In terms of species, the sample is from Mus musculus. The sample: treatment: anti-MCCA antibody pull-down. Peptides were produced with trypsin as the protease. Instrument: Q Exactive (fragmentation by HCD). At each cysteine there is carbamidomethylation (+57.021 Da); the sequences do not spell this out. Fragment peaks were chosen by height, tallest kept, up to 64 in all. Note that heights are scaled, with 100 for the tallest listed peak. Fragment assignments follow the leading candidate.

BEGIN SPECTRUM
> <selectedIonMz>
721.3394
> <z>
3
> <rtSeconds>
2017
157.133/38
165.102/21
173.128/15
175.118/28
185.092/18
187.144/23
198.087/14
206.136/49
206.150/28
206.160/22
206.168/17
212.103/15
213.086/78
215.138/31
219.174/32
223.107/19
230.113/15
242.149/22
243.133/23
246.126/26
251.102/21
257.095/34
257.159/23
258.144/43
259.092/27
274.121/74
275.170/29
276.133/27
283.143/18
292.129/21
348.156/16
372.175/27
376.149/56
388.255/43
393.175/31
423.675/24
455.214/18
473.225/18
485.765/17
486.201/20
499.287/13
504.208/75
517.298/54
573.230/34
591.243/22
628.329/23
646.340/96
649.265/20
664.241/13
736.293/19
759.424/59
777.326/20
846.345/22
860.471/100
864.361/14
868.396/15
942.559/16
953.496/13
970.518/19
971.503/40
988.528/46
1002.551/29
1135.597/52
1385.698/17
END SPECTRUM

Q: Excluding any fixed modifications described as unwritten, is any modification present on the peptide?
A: None.

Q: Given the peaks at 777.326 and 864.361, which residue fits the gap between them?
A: The gap is 87.035, which matches serine (S), residue mass 87.032.

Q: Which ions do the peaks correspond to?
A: y2 (275.170), y3 (388.255), y4 (517.298), y5 (646.340), y6 (759.424), y7 (860.471), y8 (988.528), y9 (1135.597), y11 (1385.698), b2 (274.121), b4 (486.201), b5 (649.265), b6 (777.326), b7 (864.361), y2-H2O (257.159), y2-NH3 (258.144), y4-H2O (499.287), y5-H2O (628.329), y8-H2O (970.518), y8-NH3 (971.503), y8-H2O^2 (485.765), b7-H2O (846.345), a2 (246.126), int PD-CO (185.092), int TI-CO (187.144), int QT-H2O (212.103), int PD (213.086), int TI (215.138), int SY-CO (223.107), int QT (230.113), int LQ (242.149), int IE (243.133), int SY (251.102), int EE (259.092), int FQ (276.133), int YQ (292.129), int IEE (372.175), int PDY (376.149), int TIEE (473.225), int PDYQ (504.208), int PDYQS (591.243)

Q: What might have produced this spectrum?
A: LCPDYQSYFQTIEELQK
Confidence: secure

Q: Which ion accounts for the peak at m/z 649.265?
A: m/z 649.265 = b5; the first 5 residues (LCPDY), charge 1+.